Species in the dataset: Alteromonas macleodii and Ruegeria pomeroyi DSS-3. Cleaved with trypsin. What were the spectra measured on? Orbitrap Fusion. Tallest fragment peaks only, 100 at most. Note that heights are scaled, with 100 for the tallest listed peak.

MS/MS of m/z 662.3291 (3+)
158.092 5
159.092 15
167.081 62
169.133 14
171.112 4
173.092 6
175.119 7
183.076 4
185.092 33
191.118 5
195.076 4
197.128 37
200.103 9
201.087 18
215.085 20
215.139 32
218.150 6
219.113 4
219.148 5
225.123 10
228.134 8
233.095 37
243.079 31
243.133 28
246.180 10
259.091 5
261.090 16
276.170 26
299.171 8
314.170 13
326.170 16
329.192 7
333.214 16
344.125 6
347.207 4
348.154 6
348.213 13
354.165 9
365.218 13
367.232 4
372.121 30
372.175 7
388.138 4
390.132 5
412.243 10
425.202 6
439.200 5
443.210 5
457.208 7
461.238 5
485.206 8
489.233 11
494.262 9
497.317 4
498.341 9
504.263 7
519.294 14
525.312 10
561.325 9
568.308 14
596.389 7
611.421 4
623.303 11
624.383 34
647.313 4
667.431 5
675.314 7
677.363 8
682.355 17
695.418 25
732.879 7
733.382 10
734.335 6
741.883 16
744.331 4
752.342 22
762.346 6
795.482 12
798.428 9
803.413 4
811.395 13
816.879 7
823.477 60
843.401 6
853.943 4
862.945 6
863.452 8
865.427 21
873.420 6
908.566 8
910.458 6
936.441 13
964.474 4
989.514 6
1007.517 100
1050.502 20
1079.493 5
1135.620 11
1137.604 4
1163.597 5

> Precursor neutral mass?
The expression (m/z − 1.00728) × 3 evaluates to 1983.965 Da.

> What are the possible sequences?
EMEIEAFKPVEYWSVK, 99%

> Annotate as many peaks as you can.
159.092 imm W; 233.095 a2; 243.079 b2-H2O; 246.180 y2; 261.090 b2; 314.170 internal-IEA; 326.170 internal-PVE; 333.214 y3; 347.207 internal-AFK; 348.154 internal-EAF; 354.165 internal-EIE-H2O; 372.121 b3-H2O; 372.175 internal-EIE; 390.132 b3; 443.210 internal-EIEA; 461.238 internal-IEAF; 485.206 b4-H2O; 489.233 internal-PVEY; 504.263 y8 2+; 519.294 y4; 568.308 y9 2+; 675.314 internal-PVEYW; 677.363 y11 2+; 682.355 y5; 732.879 y12-H2O 2+; 733.382 y12-H2O 2+ 13C; 741.883 y12 2+; 762.346 internal-PVEYWS; 798.428 y13 2+; 811.395 y6; 853.943 y14-H2O 2+; 862.945 y14 2+; 863.452 y14 2+ 13C; 910.458 y7; 989.514 y8-H2O; 1007.517 y8; 1135.620 y9
Likely interfering peptide: ATRPVVAQINALEEEFAK, 3+, precursor 662.69. Ions: 173.092 b2; 218.150 y2; 329.192 b3; 365.218 y3; 494.262 y4; 525.312 b5; 623.303 y5; 624.383 b6; 695.418 b7; 752.342 y6; 823.477 b8; 865.427 y7; 1050.502 y9; 1163.597 y10